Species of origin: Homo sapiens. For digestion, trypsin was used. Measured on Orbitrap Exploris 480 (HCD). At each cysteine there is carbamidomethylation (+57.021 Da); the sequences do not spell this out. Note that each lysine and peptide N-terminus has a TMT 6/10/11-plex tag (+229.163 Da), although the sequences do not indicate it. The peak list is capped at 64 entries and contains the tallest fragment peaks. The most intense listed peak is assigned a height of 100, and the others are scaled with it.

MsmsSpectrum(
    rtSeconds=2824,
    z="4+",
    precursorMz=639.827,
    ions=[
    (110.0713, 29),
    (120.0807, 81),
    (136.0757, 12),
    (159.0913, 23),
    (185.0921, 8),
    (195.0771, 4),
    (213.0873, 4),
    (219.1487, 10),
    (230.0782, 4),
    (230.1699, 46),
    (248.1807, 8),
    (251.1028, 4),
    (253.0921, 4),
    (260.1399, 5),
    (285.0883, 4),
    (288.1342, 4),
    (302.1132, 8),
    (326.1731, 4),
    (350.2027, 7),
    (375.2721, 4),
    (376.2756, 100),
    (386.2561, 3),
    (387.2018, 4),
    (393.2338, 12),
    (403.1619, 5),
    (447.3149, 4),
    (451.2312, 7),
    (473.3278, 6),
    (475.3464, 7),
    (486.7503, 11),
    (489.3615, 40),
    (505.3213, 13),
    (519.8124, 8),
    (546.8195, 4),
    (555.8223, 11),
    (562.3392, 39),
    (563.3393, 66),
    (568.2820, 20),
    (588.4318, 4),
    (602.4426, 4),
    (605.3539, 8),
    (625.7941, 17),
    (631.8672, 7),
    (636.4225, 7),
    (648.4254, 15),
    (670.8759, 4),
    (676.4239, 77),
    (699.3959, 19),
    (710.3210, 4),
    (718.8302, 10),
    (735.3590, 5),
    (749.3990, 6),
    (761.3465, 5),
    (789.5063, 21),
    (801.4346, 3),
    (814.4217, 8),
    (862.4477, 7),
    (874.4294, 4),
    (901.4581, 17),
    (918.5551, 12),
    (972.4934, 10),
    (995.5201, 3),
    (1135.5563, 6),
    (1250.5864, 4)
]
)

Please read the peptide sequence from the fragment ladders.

Neutral mass 2555.279 Da (precursor m/z 639.827, 4+).

y ions: C-terminus first, starting mass water plus a proton (19.018):
y1 376.2756: +357.2578 = K(+229.16)
y2 505.3213: +129.0457 = E
y3 562.3392: +57.0179 = G
y4 699.3959: +137.0567 = H
y5 814.4217: +115.0258 = D
y6 901.4581: +87.0364 = S
y7 972.4934: +71.0353 = A
y8 1135.5563: +163.0629 = Y
y9 1250.5864: +115.0301 = D
The gap from the last y ion to the whole peptide (MH+) is 1305.70, which corresponds to a gap of unknown composition

b ions read from the N-terminal end; the starting point is a proton (1.007):
b1 393.2338: +392.2265 = Y with the terminal +229.16
b3 563.3393: +170.1055 = a gap that may be A + V, or G + L/I (this step gives no order)
b4 676.4239: +113.0846 = L/I
b5 789.5063: +113.0824 = L/I
b6 918.5551: +129.0488 = E

Given the precursor mass, the b ion at 918.5551 and the y ion at 1250.5864 break bonds that are 388.15 apart: a gap of unknown composition

These singly charged ions give only part of the sequence: Y[170.1055]LLE[388.15]DYASDHGEK. Leu and Ile weigh the same, so both are written L.

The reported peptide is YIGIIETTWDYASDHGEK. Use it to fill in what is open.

Gap 170.1055 -> IG (170.106)
Gap 388.15 -> TTW (388.175)
Its calculated mass is 2555.295 Da, and the precursor gives 2555.279.

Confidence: 90%
Fragment ions: 376.2756 y1, 676.4239 b4, 563.3393 b3, 230.1699 tag ion, 562.3392 y3, 110.0713 imm H, 159.0913 imm W, 789.5063 b5, 568.2820 y8^2+, 699.3959 y4, 625.7941 y9^2+, 901.4581 y6, 648.4254 a4, 505.3213 y2, 393.2338 b1, 918.5551 b6, 136.0757 imm Y, 486.7503 y7^2+, 718.8302 y10^2+, 972.4934 y7, 814.4217 y5, 302.1132 int WD, 451.2312 y6^2+, 350.2027 y4^2+, 1135.5563 y8, 403.1619 int TWD, 260.1399 int TW-CO, 710.3210 y10-NH3^2+, 288.1342 int TW, 1250.5864 y9, 253.0921 int DH